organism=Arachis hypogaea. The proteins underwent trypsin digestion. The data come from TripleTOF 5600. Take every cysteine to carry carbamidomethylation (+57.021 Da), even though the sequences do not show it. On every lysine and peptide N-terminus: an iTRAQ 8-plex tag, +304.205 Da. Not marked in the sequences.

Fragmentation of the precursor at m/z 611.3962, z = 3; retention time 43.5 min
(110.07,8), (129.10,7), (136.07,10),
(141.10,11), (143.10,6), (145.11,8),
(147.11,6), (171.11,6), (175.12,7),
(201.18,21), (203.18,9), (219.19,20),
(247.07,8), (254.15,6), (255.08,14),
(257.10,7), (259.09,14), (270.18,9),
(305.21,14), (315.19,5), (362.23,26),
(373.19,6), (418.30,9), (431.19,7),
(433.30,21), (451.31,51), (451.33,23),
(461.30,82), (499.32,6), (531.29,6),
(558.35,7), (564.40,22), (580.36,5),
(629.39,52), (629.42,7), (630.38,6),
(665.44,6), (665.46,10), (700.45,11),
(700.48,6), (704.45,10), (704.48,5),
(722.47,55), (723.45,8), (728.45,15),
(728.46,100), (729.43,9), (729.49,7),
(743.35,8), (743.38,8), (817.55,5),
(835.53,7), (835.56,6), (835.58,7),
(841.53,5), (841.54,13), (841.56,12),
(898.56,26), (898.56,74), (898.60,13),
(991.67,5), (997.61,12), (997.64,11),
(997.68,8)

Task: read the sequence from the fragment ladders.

The precursor has m/z 611.3962 and charge 3+, which gives a neutral mass of 1831.167 Da.

y-ion ladder, read starting at the C-terminus, from H2O plus a proton (19.018):
y1 451.31: +432.29 = K(+304.21)
y2 564.40: +113.09 = L/I
y3 665.46: +101.06 = T
y4 722.47: +57.01 = G
y5 835.56: +113.09 = L/I
Going from the last y ion to the whole peptide (MH+): 996.61 = a gap, not read here

b series, N-terminal residue first, counted from a proton (1.007):
b1 362.23: +361.22 = G with the terminal +304.21
b2 461.30: +99.07 = V
b3 558.35: +97.05 = P
b4 629.39: +71.04 = A
b5 728.46: +99.07 = V
b6 841.54: +113.08 = L/I
b7 898.56: +57.02 = G
b8 997.64: +99.08 = V

The peptide that matches is GVPAVIGVLGTIK, with a calculated mass of 1831.176 Da. The ladders do not distinguish L from I.

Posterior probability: 99%
Peak labels: 451.31 [y_1], 564.40 [y_2], 665.46 [y_3], 722.47 [y_4], 835.56 [y_5], 362.23 [b_1], 461.30 [b_2], 558.35 [b_3], 629.39 [b_4], 728.46 [b_5], 841.54 [b_6], 898.56 [b_7], 997.64 [b_8], 817.55 [y_5-H2O], 433.30 [a_2], 171.11 [AV internal], 270.18 [VIG internal]